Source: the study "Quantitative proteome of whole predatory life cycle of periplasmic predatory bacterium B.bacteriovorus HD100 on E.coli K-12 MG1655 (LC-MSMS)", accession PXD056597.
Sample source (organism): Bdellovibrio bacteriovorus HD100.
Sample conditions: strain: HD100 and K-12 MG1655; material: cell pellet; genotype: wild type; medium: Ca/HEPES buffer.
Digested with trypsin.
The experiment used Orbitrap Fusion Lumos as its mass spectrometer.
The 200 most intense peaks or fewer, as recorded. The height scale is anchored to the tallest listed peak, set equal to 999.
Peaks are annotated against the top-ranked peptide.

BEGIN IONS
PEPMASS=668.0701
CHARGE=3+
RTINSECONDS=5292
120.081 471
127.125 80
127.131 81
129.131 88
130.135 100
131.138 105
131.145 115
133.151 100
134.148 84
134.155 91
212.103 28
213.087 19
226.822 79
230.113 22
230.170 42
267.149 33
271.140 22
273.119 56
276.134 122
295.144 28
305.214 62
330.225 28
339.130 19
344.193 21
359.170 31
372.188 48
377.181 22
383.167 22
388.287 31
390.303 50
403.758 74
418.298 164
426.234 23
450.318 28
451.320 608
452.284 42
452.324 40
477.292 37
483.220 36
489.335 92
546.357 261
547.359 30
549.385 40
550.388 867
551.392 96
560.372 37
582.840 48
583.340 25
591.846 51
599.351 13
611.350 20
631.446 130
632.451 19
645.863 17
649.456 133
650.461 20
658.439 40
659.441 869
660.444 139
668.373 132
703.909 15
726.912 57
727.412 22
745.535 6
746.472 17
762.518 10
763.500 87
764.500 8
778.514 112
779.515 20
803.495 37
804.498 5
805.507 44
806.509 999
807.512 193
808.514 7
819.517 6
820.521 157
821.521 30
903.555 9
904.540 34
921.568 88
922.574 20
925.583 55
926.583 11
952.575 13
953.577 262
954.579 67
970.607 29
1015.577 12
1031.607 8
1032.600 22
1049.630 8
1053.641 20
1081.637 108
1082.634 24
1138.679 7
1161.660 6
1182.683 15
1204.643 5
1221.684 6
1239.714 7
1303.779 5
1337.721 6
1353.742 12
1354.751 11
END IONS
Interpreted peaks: b5 = 806.509, b4 = 659.441, y2 = 550.388, y1 = 451.320, imm. F = 120.081, b6 = 953.577, b3 = 546.357, b5 isotope = 807.512, b1 = 418.298, y5 = 820.521, b4 isotope = 660.444, y3 = 649.456, y3-18 = 631.446, int. FQ = 276.134, reporter = 131.145, a5 = 778.514, b7 = 1081.637, reporter = 131.138, reporter = 130.135, reporter = 133.151, y2 isotope = 551.392, b2 = 489.335, reporter = 134.155, y6 = 921.568, reporter = 129.131, y4 = 763.500, reporter = 134.148, reporter = 127.131, reporter = 127.125, b6 isotope = 954.579, cleaved tag = 305.214, int. TGN = 273.119, a6 = 925.583, a1 = 390.303, int. TGNV = 372.188, y6-18(2+) = 452.284, y1 isotope = 452.324, y5-17 = 803.495, y6-17 = 904.540, int. FF-28 = 267.149, int. FQT-18 = 359.170, y5 isotope = 821.521, b3 isotope = 547.359, int. QT-18 = 212.103, int. FF = 295.144, b7 isotope = 1082.634, int. GNV = 271.140, int. FQT = 377.181, y7-17 = 1032.600, int. QT = 230.113, a5 isotope = 779.515, y3 isotope = 650.461, y6 isotope = 922.574, a7 = 1053.641, y3-18 isotope = 632.451, y4-17 = 746.472, b8 = 1182.683, b10 = 1353.742, b10 isotope = 1354.751, a6 isotope = 926.583, y6-18 = 903.555, y4 isotope = 764.500, y7 = 1049.630, y7-18 = 1031.607, b5 2nd isotope = 808.514, b9 = 1239.714, b9-18 = 1221.684, y5-17 isotope = 804.498
Best match: [TMTpro]-IAGLFFQTGNVVK[TMTpro] (99%)
Modifications: a TMTpro tag on the N-terminus and a TMTpro tag on K13
Theoretical neutral mass: 2001.1908 Da
Precursor mass error: -1.2 ppm
Matched intensity: 87%
Cleavages seen: 12 of 12
Source protein: Tail-specific protease (prc, Q6MP94)
Protein positions: 409-421